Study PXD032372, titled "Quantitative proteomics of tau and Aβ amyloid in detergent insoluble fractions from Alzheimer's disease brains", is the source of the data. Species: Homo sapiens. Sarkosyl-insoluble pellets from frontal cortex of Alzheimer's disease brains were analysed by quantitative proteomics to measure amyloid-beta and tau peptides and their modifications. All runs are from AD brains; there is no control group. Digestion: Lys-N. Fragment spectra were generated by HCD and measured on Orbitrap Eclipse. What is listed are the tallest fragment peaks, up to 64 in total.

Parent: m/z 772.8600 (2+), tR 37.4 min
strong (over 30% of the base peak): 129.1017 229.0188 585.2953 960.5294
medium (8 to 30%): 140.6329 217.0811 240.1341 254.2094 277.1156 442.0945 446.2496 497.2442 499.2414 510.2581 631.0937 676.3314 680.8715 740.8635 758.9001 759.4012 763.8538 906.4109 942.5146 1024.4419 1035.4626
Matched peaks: 740.8635 -> p-CH4SO²⁺, 1035.4626 -> b9, 763.8538 -> p-H2O²⁺, 510.2581 -> y4, 277.1156 -> y2-H2O, 906.4109 -> b8
Likeliest peptide: KADTM[+15.9949]TLEEKSEF 60%; or other 40%